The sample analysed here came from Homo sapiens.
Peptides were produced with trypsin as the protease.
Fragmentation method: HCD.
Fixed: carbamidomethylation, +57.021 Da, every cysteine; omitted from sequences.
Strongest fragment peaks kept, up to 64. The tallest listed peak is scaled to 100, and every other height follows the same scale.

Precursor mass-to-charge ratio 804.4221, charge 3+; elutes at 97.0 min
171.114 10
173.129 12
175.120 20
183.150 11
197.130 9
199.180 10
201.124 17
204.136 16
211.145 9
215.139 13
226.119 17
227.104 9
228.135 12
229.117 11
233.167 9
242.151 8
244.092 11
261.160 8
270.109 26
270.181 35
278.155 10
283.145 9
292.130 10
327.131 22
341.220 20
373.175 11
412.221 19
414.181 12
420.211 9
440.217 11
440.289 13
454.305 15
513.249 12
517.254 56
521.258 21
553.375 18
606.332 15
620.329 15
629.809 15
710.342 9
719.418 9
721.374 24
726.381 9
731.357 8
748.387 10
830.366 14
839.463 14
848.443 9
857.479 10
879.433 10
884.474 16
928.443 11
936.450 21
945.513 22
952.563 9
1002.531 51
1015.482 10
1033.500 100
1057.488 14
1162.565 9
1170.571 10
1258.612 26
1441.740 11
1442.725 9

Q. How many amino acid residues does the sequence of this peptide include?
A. 25 residues long.

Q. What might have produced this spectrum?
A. GVLIAVLDTGVDPGAPGMQVTTDGK (98%)

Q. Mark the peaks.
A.
204.136 → y2
226.119 → int PGA
270.109 → int DPG
270.181 → b3
373.175 → int DTGV
414.181 → int PGMQ
420.211 → y4
440.217 → y8^2
454.305 → b5
513.249 → int PGMQV
517.254 → y10^2
521.258 → y5
553.375 → b6
620.329 → y6
629.809 → y13^2
731.357 → y7-NH3
748.387 → y7
879.433 → y8
936.450 → y9
1015.482 → y10-H2O
1033.500 → y10
1258.612 → y13

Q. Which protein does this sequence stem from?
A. Tripeptidyl-peptidase 2 (TPP2, P29144), residues 37 to 61.

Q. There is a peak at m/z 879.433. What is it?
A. m/z 879.433 is y8: the last 8 residues (MQVTTDGK), charge 1+.

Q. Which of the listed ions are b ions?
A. b3, b5 and b6.

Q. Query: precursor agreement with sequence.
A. Theoretical m/z = 804.4211, thus error = +1.3 ppm.